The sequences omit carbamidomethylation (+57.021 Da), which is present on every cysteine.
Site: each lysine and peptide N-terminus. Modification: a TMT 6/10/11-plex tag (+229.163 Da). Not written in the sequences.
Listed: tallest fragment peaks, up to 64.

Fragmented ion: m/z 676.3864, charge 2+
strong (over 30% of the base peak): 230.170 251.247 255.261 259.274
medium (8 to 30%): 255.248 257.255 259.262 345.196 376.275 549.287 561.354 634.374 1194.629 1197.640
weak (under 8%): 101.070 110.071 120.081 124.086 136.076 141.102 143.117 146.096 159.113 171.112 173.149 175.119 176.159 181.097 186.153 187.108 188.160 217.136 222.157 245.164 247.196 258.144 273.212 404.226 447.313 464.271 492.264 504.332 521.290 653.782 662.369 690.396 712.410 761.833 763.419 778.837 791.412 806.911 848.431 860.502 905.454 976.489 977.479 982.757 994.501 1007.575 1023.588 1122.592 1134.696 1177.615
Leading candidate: DFGIEGGAK (very strong)
Calculated mass: 1350.7549 Da | Explained intensity: 29% | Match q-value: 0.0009 | Order taken from the database: none
Ion assignments:
  376.28 y1
  447.31 y2
  504.33 y3
  561.35 y4
  690.40 y5
  860.50 y7
  1007.58 y8
  345.20 b1
  492.26 b2
  549.29 b3
  662.37 b4
  791.41 b5
  848.43 b6
  905.45 b7
  976.49 b8
  464.27 a2
  521.29 a3
  634.37 a4
  763.42 a5
  120.08 imm F
  230.17 cleaved tag

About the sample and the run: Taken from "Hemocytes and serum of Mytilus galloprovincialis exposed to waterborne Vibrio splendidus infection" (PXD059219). The sample was taken from Mytilus galloprovincialis. The sample: run type: fraction series; material: hemocytes; tmt mix: 5 control and 5 Vibrio splendidus infected pools; fraction: high pH fraction 4. Cleaved with trypsin. Recorded on LTQ Orbitrap Elite.